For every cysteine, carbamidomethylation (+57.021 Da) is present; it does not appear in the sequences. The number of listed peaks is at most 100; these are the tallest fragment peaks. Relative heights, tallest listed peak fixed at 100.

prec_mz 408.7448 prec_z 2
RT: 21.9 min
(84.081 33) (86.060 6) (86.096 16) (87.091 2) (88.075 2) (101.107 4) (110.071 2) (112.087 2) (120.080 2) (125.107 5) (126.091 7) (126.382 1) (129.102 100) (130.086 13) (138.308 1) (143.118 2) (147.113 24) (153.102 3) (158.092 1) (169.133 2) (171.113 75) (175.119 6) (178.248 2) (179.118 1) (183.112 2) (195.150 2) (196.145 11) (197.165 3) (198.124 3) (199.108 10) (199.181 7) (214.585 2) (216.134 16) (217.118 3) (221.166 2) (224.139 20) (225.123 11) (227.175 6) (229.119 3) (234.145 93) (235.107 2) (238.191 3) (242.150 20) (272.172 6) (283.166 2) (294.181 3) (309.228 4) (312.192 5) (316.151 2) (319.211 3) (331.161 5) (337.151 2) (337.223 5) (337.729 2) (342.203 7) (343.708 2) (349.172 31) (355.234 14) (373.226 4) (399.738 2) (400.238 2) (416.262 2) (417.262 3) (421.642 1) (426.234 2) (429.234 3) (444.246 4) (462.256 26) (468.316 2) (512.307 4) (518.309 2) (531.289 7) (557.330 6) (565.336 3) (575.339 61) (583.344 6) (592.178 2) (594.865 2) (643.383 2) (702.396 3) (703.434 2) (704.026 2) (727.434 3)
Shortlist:
#1 [+42.0106]-AKILDSK - 99%
Modifications: acetylation on the N-terminus
Molecular formula: C36H65N9O12
Error: -0.3 ppm
Protein match: succinate dehydrogenase (sdhA, A0A0S3UKA6)
Location: 2-8
Observed mass: 815.475 Da
Stretches of unproven order: none
Ions assigned: 84.08 -> imm K-NH3; 86.06 -> a1+; 86.10 -> imm L/I; 101.11 -> imm K; 129.10 -> y1-H2O+; 130.09 -> y1-NH3+; 147.11 -> y1+; 199.18 -> internal-IL-CO; 216.13 -> y2-H2O+; 217.12 -> y2-NH3+; 224.14 -> b2-H2O+; 225.12 -> b2-NH3+; 227.18 -> internal-IL; 229.12 -> internal-LD; 234.15 -> y2+; 242.15 -> b2+; 316.15 -> internal-LDS; 331.16 -> y3-H2O+; 337.22 -> b3-H2O+; 342.20 -> internal-ILD; 343.71 -> y6-NH3++; 349.17 -> y3+; 355.23 -> b3+; 399.74 -> precursor-H2O++; 429.23 -> internal-ILDS; 444.25 -> y4-H2O+; 462.26 -> y4+; 468.32 -> b4+; 557.33 -> y5-H2O+; 565.34 -> b5-H2O+; 575.34 -> y5+; 583.34 -> b5+; 703.43 -> y6+

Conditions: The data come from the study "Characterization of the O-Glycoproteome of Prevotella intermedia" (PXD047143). Material from Prevotella intermedia ATCC 25611 = DSM 20706 was analysed. Experimental condition: strain: ATCC 25611. Digestion protease: trypsin. What were the spectra measured on? Orbitrap Fusion Lumos.